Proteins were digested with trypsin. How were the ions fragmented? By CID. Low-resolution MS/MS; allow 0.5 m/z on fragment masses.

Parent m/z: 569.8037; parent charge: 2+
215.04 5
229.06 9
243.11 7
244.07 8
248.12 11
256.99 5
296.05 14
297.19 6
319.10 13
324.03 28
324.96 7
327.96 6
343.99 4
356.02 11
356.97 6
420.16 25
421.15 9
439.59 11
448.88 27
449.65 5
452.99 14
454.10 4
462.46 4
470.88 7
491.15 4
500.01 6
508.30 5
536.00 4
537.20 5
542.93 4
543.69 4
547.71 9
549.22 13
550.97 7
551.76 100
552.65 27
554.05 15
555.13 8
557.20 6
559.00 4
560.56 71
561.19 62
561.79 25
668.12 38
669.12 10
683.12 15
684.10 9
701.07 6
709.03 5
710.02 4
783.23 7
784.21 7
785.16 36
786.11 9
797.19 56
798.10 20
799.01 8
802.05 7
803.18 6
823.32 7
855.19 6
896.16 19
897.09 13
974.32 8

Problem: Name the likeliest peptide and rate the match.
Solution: ELVETFTATK [0.99]

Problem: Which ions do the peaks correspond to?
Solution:
- 560.56: prec-H2O(2+)
- 797.19: y7
- 668.12: y6
- 324.03: b3-H2O
- 448.88: y8(2+)
- 420.16: y4
- 798.10: y7 M+1
- 896.16: y8
- 554.05: b5-H2O
- 452.99: b4-H2O
- 549.22: y5-H2O
- 319.10: y3
- 897.09: y8 M+1
- 248.12: y2
- 669.12: y6 M+1
- 421.15: y4 M+1
- 974.32: b9-H2O
- 243.11: b2
- 701.07: b6-H2O
- 215.04: a2
- 454.10: b4-H2O M+1

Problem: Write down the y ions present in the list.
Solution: y2, y3, y4, y6, y7 and y8.